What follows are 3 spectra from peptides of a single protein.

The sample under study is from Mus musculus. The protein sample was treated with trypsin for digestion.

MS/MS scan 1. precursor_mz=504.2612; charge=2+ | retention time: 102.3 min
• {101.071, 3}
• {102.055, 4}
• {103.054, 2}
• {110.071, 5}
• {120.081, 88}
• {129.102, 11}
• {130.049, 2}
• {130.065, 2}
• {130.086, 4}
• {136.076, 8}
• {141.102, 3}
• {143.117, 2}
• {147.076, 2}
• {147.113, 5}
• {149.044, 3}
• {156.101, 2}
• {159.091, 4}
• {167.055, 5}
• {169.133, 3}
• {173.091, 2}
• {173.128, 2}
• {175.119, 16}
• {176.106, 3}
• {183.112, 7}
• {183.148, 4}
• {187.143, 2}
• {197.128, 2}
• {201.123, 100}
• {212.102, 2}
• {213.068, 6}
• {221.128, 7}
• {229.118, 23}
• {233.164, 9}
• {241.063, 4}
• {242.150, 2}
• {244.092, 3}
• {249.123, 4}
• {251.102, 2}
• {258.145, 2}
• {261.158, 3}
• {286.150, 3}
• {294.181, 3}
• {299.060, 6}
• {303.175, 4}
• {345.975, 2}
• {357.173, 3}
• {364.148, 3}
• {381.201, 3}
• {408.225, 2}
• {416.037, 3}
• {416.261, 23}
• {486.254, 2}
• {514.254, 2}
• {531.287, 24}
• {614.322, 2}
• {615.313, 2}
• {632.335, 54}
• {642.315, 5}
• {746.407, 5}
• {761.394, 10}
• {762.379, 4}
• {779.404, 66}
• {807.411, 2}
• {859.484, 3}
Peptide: DLFTDLQR
Conf.: 99%
Peak identities: 175.119 [y1], 303.175 [y2], 416.261 [y3], 531.287 [y4], 632.335 [y5], 779.404 [y6], 229.118 [b2], 286.150 [y2-NH3], 614.322 [y5-H2O], 615.313 [y5-NH3], 761.394 [y6-H2O], 762.379 [y6-NH3], 381.201 [y6-H2O^2], 201.123 [a2], 221.128 [internal-FT-CO], 233.164 [internal-LF-CO], 242.150 [internal-LQ], 249.123 [internal-FT], 261.158 [internal-LF], 364.148 [internal-FTD], 101.071 [Imm-Q], 120.081 [Imm-F]

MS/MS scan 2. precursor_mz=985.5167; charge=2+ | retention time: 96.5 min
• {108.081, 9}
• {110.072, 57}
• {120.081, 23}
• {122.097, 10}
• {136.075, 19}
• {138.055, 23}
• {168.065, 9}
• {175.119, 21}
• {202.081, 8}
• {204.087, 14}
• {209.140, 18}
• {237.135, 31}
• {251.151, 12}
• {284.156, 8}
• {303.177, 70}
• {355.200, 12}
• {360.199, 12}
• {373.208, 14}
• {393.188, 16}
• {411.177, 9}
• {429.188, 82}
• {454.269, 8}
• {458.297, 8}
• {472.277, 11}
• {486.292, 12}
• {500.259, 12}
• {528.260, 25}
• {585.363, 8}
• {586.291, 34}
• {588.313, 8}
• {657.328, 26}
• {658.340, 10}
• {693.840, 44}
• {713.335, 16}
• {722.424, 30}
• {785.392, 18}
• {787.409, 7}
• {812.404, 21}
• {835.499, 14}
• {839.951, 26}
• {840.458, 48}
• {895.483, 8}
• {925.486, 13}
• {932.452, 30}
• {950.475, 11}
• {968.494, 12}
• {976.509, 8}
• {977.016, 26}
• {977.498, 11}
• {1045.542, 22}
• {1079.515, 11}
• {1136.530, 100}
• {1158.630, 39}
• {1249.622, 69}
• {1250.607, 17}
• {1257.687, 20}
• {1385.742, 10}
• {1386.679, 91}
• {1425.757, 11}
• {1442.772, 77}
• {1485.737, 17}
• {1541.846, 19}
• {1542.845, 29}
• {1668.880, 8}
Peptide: YQHVGQVLLFQAPEAGGR
Conf.: 99%
Peak identities: 175.119 [y1], 360.199 [y4], 586.291 [y6], 657.328 [y7], 785.392 [y8], 932.452 [y9], 1045.542 [y10], 1158.630 [y11], 1257.687 [y12], 1385.742 [y13], 1442.772 [y14], 1541.846 [y15], 839.951 [y16^2], 429.188 [b3], 528.260 [b4], 713.335 [b6], 812.404 [b7], 925.486 [b8], 1425.757 [y14-NH3], 895.483 [y17-NH3^2], 411.177 [b3-H2O], 500.259 [a4], 976.509 [prec-H2O^2], 977.016 [prec-NH3^2], 209.140 [internal-HV-CO], 237.135 [internal-HV], 110.072 [Imm-H], 120.081 [Imm-F], 136.075 [Imm-Y], 840.458 [y16^2 isotope], 1542.845 [y15 isotope]

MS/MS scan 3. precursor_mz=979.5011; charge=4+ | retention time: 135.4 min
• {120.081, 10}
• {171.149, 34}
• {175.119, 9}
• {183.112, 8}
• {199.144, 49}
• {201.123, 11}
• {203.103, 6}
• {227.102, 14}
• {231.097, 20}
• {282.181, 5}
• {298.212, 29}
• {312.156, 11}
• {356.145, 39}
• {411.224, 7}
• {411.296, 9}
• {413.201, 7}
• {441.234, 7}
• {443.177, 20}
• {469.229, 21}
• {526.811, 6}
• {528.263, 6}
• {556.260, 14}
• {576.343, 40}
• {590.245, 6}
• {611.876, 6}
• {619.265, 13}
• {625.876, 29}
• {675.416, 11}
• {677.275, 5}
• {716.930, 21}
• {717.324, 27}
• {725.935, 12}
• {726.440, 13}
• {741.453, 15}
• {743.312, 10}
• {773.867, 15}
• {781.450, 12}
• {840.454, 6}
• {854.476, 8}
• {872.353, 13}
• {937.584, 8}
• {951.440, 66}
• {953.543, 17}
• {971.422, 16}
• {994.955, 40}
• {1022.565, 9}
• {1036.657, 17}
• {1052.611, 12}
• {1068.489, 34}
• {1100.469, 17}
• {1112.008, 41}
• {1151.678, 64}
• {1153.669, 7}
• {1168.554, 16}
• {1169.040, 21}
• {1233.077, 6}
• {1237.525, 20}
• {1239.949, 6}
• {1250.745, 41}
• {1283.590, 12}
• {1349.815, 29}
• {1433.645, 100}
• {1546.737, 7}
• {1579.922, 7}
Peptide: VVVLSSRPVVDVVTELSFSPEEIPVHEVEC[+57.0215]SYSAR
Conf.: 99%
Peak identities: 175.119 [y1], 743.312 [y6], 872.353 [y7], 971.422 [y8], 1100.469 [y9], 1237.525 [y10], 619.265 [y10^2], 1433.645 [y12], 717.324 [y12^2], 1546.737 [y13], 773.867 [y13^2], 951.440 [y16^2], 994.955 [y17^2], 1068.489 [y18^2], 1112.008 [y19^2], 1168.554 [y20^2], 1233.077 [y21^2], 1283.590 [y22^2], 199.144 [b2], 298.212 [b3], 411.296 [b4], 741.453 [b7], 937.584 [b9], 1036.657 [b10], 1151.678 [b11], 576.343 [b11^2], 1250.745 [b12], 625.876 [b12^2], 1349.815 [b13], 675.416 [b13^2], 725.935 [b14^2], 1579.922 [b15], 716.930 [b14-H2O^2], 781.450 [b15-H2O^2], 171.149 [a2], 183.112 [internal-LS-H2O], 201.123 [internal-LS], 203.103 [internal-TE-CO], 227.102 [internal-PE], 231.097 [internal-TE], 356.145 [internal-PEE], 411.224 [internal-PVVD], 443.177 [internal-SPEE], 469.229 [internal-PEEI], 120.081 [Imm-F], 726.440 [b14^2 isotope]

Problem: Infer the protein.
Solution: Integrin alpha-L (Itgal, P24063).

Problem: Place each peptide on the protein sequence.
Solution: DLFTDLQR (320-327), YQHVGQVLLFQAPEAGGR (425-442), VVVLSSRPVVDVVTELSFSPEEIPVHEVECSYSAR (605-639).

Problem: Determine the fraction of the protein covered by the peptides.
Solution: The covered part amounts to 61 of 1162 residues (5%).